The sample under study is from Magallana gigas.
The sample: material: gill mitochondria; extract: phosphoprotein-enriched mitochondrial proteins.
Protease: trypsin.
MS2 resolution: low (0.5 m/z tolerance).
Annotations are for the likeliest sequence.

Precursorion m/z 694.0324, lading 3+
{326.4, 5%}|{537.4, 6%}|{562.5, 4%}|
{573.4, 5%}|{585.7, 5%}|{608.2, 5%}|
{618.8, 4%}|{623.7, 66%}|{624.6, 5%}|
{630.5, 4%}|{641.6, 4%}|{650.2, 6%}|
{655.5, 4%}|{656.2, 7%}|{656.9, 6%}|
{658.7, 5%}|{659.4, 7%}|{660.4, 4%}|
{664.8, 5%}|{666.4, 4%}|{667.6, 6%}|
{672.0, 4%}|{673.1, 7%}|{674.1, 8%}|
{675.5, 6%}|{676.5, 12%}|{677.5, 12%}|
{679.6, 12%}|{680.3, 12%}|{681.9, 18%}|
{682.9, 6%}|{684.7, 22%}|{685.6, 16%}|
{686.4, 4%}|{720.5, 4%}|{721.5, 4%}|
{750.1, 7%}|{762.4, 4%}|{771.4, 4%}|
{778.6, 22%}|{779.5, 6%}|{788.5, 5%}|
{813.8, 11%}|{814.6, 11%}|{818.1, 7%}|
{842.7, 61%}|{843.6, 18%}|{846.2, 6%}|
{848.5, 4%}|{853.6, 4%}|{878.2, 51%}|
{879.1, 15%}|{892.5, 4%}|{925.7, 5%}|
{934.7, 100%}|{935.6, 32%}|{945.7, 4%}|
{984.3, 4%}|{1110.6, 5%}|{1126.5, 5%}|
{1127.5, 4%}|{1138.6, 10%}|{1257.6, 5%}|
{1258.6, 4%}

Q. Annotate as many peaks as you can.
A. {"326.4": "b3", "623.7": "y18^3", "664.8": "y11^2", "750.1": "y13^2", "778.6": "y14^2", "813.8": "y15^2", "818.1": "b16^2", "842.7": "y16^2", "878.2": "y17^2", "934.7": "y18^2", "984.3": "y19^2"}

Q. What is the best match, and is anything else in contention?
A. IVLAGAGGIDHQQMKDLGEK
Conf.: 0.99

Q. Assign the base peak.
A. The peak at m/z 934.7 is assigned to y18^2, which represents the last 18 residues (LAGAGGIDHQQMKDLGEK), charge 2+.